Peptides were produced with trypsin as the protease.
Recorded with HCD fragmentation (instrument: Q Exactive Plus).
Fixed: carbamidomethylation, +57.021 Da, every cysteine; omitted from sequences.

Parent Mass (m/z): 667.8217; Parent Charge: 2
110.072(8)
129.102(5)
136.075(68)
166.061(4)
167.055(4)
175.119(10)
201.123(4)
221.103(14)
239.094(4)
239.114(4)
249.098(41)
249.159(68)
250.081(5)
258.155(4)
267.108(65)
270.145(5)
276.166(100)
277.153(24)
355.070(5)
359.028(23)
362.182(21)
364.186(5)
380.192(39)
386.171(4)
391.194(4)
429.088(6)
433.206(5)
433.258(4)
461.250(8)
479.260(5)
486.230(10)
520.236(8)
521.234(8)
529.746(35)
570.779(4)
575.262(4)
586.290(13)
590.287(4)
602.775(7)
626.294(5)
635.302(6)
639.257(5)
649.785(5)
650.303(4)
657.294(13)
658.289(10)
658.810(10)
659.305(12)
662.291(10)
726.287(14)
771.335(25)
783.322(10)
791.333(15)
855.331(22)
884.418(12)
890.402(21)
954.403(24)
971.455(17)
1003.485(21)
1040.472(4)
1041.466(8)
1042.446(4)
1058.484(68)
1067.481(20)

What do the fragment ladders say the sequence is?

Precursor m/z 667.8217, charge 2+, neutral mass 1333.629 Da.

Starting from water plus a proton (19.018), the y series reads from the C-terminus:
y1 175.119: +156.101 = R
y2 276.166: +101.047 = T
y3 391.194: +115.028 = D
y4 520.236: +129.042 = E
y5 657.294: +137.058 = H
y6 771.335: +114.041 = N
y7 884.418: +113.083 = L/I
y8 971.455: +87.037 = S
y9 1058.484: +87.029 = S
What is left from the last y ion to MH+: 276.15 = tentatively L/I + Y, order unknown

The b series is read from the N-terminus and starts from a proton (1.007):
b2 277.153: +276.146 = tentatively L/I + Y, order unknown
b3 364.186: +87.033 = S

Putting the steps together: [gap 276.146]SSLNHEDTR. This is not a full sequence. Leu and Ile weigh the same, so both are written L.

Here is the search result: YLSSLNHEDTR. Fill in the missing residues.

YL accounts for the 276.146 gap (calc. 276.147).
Total: 1333.626 Da calculated, 1333.629 Da from the precursor.

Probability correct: 99%
Annotated peaks: 276.166 is y2 | 1058.484 is y9 | 249.159 is a2 | 136.075 is immonium Y | 529.746 is y9++ | 771.335 is y6 | 277.153 is b2 | 971.455 is y8 | 586.290 is y10++ | 657.294 is y5 | 659.305 is p-NH3++ | 884.418 is y7 | 486.230 is y8++ | 658.810 is p-H2O++ | 175.119 is y1 | 521.234 is b9-H2O++ | 1041.466 is b9-H2O | 110.072 is immonium H | 520.236 is y4 | 364.186 is b3 | 433.206 is b4-H2O | 1042.446 is b9-NH3 | 1040.472 is y9-H2O | 391.194 is y3 | 386.171 is y6++ | 258.155 is y2-H2O | 201.123 is int(LS)
Probably co-isolated: EHLVESGMEM[Oxidation]R (2+, m/z 667.30): 267.108 is b2 | 380.192 is b3 | 479.260 is b4 | 639.257 is y5 | 726.287 is y6 | 855.331 is y7 | 954.403 is y8 | 1067.481 is y9